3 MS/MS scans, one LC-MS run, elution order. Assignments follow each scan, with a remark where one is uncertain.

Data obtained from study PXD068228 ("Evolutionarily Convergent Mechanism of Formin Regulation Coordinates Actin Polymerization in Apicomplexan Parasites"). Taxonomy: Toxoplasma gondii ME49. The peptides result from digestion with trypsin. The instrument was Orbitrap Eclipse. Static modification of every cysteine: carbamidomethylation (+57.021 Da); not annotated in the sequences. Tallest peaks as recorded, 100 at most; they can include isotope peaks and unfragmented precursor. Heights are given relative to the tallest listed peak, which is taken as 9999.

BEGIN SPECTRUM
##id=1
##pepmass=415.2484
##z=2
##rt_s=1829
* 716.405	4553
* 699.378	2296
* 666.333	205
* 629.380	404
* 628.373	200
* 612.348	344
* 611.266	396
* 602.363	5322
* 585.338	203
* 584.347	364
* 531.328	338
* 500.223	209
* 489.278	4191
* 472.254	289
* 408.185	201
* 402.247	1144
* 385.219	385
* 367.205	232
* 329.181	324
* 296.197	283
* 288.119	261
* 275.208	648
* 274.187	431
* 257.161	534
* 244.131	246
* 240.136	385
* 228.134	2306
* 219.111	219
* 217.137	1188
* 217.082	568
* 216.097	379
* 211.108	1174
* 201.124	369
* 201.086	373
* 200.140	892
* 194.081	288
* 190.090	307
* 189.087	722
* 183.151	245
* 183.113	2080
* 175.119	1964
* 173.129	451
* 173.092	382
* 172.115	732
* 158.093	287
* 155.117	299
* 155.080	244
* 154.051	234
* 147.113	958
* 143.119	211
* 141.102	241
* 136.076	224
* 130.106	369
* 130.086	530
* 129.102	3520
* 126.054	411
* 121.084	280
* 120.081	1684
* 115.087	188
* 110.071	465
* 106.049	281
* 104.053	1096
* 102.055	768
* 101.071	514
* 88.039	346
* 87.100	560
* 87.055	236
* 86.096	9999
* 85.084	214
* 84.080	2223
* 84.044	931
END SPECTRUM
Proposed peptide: NLLQSVR
Probability correct: 30%
Other candidates: NLLSQVR, probability 10%; none of these, probability 60%
Observed mass: 828.482 Da
Assignments for the first candidate: 175.119 (y_1); 274.187 (y_2); 489.278 (y_4); 602.363 (y_5); 228.134 (b_2); 158.093 (y_1-NH3); 257.161 (y_2-NH3); 472.254 (y_4-NH3); 584.347 (y_5-H2O); 585.338 (y_5-NH3); 211.108 (b_2-NH3); 87.055 (a_1); 200.140 (a_2); 216.097 (QS internal); 329.181 (LQS internal); 84.044 (Q-NH3 immonium); 86.096 (L/I immonium); 101.071 (Q immonium); 87.100 (L/I immonium isotope)

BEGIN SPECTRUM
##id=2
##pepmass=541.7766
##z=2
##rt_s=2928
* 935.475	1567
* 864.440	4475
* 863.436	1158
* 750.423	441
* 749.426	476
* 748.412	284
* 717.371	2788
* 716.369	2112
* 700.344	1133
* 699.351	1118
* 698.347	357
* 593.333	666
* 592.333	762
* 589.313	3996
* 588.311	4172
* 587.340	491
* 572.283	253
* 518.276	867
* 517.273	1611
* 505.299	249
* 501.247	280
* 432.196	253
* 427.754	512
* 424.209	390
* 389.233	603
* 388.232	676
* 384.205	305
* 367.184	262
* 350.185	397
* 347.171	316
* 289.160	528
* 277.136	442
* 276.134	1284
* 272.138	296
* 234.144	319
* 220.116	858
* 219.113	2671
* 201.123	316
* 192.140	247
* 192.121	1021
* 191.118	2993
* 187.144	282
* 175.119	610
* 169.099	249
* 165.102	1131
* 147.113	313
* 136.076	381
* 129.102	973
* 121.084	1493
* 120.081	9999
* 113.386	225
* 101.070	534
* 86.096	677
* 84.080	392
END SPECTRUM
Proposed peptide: no confident match
Observed mass: 1081.539 Da

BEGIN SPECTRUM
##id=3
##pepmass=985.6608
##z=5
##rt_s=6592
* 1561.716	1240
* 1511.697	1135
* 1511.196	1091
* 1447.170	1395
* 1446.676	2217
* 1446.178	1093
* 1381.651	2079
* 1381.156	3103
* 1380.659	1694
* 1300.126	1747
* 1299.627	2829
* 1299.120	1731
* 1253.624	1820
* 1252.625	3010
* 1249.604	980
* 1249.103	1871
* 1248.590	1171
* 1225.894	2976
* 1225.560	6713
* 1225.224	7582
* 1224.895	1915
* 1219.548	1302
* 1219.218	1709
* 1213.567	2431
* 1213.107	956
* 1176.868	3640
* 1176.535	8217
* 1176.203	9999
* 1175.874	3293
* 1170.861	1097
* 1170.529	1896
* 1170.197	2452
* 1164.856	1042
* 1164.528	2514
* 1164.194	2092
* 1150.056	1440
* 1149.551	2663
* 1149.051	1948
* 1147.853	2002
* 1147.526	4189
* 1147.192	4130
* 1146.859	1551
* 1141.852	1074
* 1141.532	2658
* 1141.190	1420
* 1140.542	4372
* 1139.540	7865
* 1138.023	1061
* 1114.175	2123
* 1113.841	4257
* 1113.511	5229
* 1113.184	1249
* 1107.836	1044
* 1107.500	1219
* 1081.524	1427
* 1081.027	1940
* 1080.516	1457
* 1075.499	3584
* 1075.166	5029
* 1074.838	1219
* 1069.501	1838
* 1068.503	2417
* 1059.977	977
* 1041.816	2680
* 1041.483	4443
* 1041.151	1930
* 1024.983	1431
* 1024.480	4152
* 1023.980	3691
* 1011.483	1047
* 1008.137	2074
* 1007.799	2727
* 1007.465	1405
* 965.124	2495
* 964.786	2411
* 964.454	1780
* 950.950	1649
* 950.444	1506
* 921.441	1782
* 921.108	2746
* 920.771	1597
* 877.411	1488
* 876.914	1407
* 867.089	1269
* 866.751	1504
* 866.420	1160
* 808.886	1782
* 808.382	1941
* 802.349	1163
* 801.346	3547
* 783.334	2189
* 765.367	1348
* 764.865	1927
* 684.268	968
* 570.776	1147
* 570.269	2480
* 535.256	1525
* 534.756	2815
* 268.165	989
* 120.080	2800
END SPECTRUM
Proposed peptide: not identified
Observed mass: 4923.268 Da